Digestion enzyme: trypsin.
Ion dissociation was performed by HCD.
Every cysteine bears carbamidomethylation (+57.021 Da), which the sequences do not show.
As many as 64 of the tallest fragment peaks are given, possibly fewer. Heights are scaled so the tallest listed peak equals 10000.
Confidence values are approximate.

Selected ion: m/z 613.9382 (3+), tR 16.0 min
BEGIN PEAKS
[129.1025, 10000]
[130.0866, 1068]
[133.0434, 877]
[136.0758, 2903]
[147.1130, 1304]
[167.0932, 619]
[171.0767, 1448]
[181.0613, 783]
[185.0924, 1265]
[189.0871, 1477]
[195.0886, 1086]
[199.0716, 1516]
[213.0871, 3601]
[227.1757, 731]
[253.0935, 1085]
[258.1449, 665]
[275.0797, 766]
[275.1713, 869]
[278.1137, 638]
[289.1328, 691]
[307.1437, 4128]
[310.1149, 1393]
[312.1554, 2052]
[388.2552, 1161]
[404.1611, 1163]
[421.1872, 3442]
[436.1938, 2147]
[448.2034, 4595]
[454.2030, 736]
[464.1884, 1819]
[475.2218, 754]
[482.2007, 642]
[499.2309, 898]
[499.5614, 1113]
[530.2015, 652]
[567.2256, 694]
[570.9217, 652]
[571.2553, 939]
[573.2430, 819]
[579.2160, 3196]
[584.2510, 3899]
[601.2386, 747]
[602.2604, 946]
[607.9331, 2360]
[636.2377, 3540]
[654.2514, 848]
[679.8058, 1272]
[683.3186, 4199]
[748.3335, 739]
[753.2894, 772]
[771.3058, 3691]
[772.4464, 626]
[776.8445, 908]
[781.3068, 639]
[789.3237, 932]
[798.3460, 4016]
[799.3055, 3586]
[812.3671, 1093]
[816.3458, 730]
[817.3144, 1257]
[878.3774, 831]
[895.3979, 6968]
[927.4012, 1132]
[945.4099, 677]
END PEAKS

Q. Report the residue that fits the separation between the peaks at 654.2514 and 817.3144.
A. Observed difference: 163.0630. Matching residue: tyrosine (Y). Residue mass: 163.0633.

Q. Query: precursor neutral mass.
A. It is 1838.793 Da, since (m/z − 1.00728) × 3 gives that value.

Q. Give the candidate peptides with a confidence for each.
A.
1) ESAGHDGYKPDVYNCK | 0.99

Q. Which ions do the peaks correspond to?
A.
147.1130	y1
307.1437	y2
421.1872	y3
584.2510	y4
683.3186	y5
798.3460	y6
895.3979	y7
448.2034	y7++
679.8058	y11++
748.3335	y12++
776.8445	y13++
812.3671	y14++
570.9217	y15+++
482.2007	b5
654.2514	b7
817.3144	b8
945.4099	b9
129.1025	y1-H2O
130.0866	y1-NH3
289.1328	y2-H2O
404.1611	y3-NH3
567.2256	y4-NH3
878.3774	y7-NH3
199.0716	b2-H2O
464.1884	b5-H2O
579.2160	b6-H2O
636.2377	b7-H2O
799.3055	b8-H2O
927.4012	b9-H2O
189.0871	a2
454.2030	a5
607.9331	precursor-H2O+++
167.0932	internal GH-CO
185.0924	internal PD-CO
195.0886	internal GH
213.0871	internal PD
253.0935	internal HD
275.0797	internal NC
278.1137	internal YN
310.1149	internal GHD
312.1554	internal PDV
475.2218	internal PDVY
133.0434	immonium C(cam)
136.0758	immonium Y
571.2553	y15+++ iso1